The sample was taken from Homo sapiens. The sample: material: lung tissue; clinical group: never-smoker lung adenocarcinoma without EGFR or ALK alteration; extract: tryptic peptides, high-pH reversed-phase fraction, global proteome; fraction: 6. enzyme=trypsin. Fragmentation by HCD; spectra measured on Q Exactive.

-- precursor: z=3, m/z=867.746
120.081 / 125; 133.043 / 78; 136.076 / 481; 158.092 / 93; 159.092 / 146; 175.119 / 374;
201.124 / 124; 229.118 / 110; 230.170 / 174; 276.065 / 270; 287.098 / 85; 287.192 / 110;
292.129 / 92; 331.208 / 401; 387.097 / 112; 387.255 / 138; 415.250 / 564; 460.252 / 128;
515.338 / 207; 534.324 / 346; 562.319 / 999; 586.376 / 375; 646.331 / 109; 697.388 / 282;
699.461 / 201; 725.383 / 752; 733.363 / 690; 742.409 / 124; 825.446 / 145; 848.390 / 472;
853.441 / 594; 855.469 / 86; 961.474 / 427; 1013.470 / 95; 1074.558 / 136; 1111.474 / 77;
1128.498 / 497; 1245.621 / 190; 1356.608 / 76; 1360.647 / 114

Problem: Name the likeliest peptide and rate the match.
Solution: [TMT6plex]-GQFYQC[Carbamidomethyl]DLDGNLLDSWEGVR 99%

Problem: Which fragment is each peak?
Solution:
- 175.119: y1
- 331.208: y3
- 460.252: y4
- 646.331: y5
- 733.363: y6
- 848.390: y7
- 961.474: y8
- 1074.558: y9
- 1245.621: y11
- 1360.647: y12
- 287.192: b1
- 415.250: b2
- 562.319: b3
- 725.383: b4
- 853.441: b5
- 1013.470: b6
- 1128.498: b7
- 1356.608: b9
- 158.092: y1-17
- 1111.474: b7-17
- 387.255: a2
- 534.324: a3
- 697.388: a4
- 825.446: a5
- 201.124: internal DL-28
- 229.118: internal DL
- 276.065: internal C[Carbamidomethyl]D
- 287.098: internal DGN
- 292.129: internal YQ
- 120.081: Imm-F
- 133.043: Imm-C(cam)
- 136.076: Imm-Y
- 159.092: Imm-W
- 230.170: whole tag

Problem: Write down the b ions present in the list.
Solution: b1, b2, b3, b4, b5, b6, b7 and b9.